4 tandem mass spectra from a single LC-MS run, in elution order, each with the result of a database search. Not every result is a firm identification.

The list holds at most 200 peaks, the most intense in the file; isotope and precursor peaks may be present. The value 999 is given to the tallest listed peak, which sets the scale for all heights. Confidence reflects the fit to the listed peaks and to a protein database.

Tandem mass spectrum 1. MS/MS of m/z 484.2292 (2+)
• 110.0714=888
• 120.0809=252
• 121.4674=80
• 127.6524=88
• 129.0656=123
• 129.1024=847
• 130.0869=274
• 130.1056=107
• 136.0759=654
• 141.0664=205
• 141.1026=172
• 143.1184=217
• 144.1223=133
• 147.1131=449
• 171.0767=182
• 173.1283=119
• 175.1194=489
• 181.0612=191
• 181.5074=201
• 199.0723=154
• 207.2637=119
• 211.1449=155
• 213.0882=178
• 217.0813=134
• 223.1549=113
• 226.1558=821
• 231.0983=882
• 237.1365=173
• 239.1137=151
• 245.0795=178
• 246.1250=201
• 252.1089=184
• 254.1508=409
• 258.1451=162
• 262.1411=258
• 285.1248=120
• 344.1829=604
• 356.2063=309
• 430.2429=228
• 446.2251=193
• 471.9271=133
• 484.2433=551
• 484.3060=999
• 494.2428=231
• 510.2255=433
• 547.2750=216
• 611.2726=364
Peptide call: unknown

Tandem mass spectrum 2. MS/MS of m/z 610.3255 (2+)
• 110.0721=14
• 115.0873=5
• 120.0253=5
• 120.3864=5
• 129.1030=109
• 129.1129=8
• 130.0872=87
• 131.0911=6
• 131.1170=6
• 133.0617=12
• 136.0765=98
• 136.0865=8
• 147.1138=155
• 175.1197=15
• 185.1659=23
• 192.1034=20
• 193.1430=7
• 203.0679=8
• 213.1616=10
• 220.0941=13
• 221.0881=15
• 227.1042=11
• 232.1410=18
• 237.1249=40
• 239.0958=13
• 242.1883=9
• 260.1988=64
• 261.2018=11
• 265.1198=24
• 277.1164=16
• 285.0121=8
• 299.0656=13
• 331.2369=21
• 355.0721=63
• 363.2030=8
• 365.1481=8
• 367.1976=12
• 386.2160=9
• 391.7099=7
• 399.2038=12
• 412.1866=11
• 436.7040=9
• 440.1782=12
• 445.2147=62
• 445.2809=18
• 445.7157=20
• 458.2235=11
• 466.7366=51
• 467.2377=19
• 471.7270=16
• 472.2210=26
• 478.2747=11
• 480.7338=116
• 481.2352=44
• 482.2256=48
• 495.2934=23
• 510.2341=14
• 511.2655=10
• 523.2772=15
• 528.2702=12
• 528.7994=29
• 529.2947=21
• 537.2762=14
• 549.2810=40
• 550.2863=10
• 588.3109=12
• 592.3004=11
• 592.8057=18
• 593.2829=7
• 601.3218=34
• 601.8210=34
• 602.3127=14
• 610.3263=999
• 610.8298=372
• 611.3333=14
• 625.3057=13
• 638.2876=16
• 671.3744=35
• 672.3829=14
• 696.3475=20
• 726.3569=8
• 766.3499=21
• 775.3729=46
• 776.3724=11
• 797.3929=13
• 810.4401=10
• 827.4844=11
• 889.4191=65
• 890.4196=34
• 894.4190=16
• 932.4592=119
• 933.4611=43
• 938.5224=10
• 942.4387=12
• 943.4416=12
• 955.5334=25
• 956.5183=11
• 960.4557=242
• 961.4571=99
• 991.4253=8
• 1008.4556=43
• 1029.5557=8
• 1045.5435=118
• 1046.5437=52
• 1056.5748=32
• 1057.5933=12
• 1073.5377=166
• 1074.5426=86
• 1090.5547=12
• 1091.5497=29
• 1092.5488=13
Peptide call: YTQRPENALK - confident
Molecular formula: C53H86N16O17
Mass error: +0.6 ppm
Bonds covered: 8 of 9
From protein: Eukaryotic translation initiation factor 3 subunit A (eIF3a, Q9VN25)
Order taken from the database: P5-E6
Interpreted peaks:
  610.3263 precursor++
  610.8298 precursor++ isotope
  960.4557 b8
  1073.5377 b9
  147.1138 y1
  932.4592 a8
  1045.5435 a9
  480.7338 b8++
  129.1030 y1-H2O
  961.4571 b8 isotope
  136.0765 imm. Y
  130.0872 y1-NH3
  1074.5426 b9 isotope
  889.4191 b7
  260.1988 y2
  445.2147 b7++
  1046.5437 a9 isotope
  775.3729 b6
  481.2352 b8++ isotope
  933.4611 a8 isotope
  237.1249 a2
  549.2810 b4
  671.3744 y6
  890.4196 b7 isotope
  601.8210 precursor-NH3++
  601.3218 precursor-H2O++
  1056.5748 y9
  528.7994 y9++
  472.2210 b8-NH3++
  955.5334 y8
  265.1198 b2
  331.2369 y3
  445.7157 b7++ isotope
  445.2809 y4
  471.7270 b8-H2O++
  611.3333 precursor++ 2nd isotope
  672.3829 y6 isotope
  537.2762 b9++
  528.2702 b9-H2O++
  942.4387 b8-H2O
  943.4416 b8-H2O isotope
  227.1042 int(PE)
  827.4844 y7
  412.1866 int(PENA)
  776.3724 b6 isotope
  478.2747 y8++
  261.2018 y2 isotope
  938.5224 y8-NH3
  550.2863 b4 isotope
  810.4401 y7-NH3
  511.2655 int(QRPE)
  242.1883 y2-H2O
  386.2160 int(TQR)
  436.7040 b7-NH3++
  129.1129 imm. R
  131.0911 y1-NH3 isotope

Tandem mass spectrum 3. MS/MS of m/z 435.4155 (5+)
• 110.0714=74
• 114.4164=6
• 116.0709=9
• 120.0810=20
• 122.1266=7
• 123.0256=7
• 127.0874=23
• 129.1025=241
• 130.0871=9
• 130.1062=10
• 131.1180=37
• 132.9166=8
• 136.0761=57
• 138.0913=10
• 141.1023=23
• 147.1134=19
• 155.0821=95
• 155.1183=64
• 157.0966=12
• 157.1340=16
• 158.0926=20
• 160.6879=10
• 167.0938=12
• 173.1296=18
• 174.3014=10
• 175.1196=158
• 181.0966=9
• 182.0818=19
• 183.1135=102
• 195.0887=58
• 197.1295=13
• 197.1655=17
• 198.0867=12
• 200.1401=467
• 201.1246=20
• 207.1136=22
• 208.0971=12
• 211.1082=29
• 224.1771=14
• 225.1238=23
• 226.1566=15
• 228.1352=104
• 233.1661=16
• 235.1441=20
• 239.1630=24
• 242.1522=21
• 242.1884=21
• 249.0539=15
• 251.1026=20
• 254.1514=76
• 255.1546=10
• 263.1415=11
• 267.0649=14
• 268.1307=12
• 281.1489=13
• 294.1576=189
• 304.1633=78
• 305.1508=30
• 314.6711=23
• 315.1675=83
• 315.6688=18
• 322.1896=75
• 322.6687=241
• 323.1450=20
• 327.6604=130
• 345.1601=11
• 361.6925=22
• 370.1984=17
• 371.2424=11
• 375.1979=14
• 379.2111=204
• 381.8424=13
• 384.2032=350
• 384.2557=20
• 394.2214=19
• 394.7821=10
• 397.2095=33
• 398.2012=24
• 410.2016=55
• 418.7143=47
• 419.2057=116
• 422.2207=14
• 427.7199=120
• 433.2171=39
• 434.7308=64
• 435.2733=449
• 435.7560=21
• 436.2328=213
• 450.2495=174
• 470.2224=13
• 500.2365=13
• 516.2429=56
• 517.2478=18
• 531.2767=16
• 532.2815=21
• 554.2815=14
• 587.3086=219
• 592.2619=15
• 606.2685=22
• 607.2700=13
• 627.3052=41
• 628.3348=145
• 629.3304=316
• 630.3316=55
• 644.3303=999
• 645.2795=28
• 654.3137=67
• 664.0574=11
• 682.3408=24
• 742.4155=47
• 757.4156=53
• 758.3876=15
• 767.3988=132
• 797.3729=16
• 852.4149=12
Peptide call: no confident match

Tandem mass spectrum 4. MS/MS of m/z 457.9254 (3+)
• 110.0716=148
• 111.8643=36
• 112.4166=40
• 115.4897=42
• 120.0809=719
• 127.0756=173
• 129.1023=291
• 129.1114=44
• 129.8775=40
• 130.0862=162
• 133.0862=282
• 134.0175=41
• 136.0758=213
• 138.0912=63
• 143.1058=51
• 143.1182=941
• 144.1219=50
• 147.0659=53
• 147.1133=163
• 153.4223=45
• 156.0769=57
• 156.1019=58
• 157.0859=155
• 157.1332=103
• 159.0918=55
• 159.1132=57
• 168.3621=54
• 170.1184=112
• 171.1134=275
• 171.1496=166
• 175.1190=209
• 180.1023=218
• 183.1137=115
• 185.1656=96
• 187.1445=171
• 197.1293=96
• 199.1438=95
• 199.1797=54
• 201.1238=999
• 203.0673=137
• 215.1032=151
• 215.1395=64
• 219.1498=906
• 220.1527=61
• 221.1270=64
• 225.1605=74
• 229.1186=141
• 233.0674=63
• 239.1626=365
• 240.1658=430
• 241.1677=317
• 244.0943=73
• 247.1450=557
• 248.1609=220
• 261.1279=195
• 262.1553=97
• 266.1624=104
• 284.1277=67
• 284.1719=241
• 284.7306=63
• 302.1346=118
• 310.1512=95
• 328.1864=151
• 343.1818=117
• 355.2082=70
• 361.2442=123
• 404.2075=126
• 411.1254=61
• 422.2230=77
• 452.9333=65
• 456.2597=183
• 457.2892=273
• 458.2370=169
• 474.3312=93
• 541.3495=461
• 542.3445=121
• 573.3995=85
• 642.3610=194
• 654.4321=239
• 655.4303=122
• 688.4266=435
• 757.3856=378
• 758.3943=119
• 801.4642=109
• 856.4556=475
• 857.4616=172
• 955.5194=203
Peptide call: GIVFVVDSVTAHK - confident
Molecular formula: C63H102N16O18
Mass error: -1.0 ppm
Bonds covered: 9 of 12
Order taken from the database: G1-I2, V3-F4, S8-V9
Interpreted peaks:
  143.1182 a2
  120.0809 imm. F
  856.4556 y8
  757.3856 y7
  129.1023 y1-H2O
  171.1134 b2
  284.1719 y2
  955.5194 y9
  642.3610 y6
  456.2597 y4
  857.4616 y8 isotope
  147.1133 y1
  130.0862 y1-NH3
  110.0716 imm. H
  758.3943 y7 isotope
  302.1346 int(VDS)
  266.1624 y2-H2O
  310.1512 int(TAH)
  355.2082 y3
  284.1277 int(VDS-H2O)
  144.1219 a2 isotope

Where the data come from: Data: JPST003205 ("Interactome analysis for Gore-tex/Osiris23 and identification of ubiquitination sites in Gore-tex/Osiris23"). Material from Drosophila melanogaster was analysed. Conditions of this sample: strain: Schneider 2 (S2) cells; material: cultured cells; medium: Sf-900II serum-free medium. Proteolytic enzyme: trypsin.